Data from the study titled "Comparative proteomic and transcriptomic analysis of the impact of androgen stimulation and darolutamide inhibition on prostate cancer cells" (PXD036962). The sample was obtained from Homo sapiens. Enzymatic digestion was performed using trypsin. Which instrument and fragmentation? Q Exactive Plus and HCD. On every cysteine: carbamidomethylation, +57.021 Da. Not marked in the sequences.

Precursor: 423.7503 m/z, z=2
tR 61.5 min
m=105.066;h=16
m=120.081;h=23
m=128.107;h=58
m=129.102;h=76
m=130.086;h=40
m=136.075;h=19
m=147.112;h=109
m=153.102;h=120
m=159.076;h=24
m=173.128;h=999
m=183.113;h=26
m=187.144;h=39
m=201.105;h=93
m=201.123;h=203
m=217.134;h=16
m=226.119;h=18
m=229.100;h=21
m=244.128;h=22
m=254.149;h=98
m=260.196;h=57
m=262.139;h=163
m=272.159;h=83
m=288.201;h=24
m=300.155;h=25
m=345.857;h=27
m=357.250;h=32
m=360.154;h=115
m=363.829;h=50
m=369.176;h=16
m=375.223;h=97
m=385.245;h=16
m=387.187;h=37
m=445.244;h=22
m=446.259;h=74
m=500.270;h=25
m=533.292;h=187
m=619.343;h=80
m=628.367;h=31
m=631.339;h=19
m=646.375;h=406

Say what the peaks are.
147.112 y1 +K | 262.139 y2 +D | 375.223 y3 +L | 446.259 y4 +A | 533.292 y5 +S | 646.375 y6 +L | 201.123 b2 +SI | 129.102 y1-H2O | 130.086 y1-NH3 | 244.128 y2-H2O | 628.367 y6-H2O | 183.113 b2-H2O | 173.128 a2 | 159.076 internal SA | 254.149 internal LSA-H2O | 272.159 internal LSA | 300.155 internal ALD | 385.245 internal ILSA | 387.187 internal SALD

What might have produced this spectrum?
SILSALDK
Confidence: very strong
Also possible: none

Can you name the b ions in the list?
b2.

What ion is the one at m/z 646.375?
What appears at m/z 646.375 is y6, namely the last 6 residues (LSALDK), charge 1+.

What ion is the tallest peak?
Ion: a2. m/z: 173.128. Corresponds to the first 2 residues (SI), charge 1+, minus CO.

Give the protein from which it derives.
Islet cell autoantigen 1 (ICA1, Q05084), residues 324 to 331.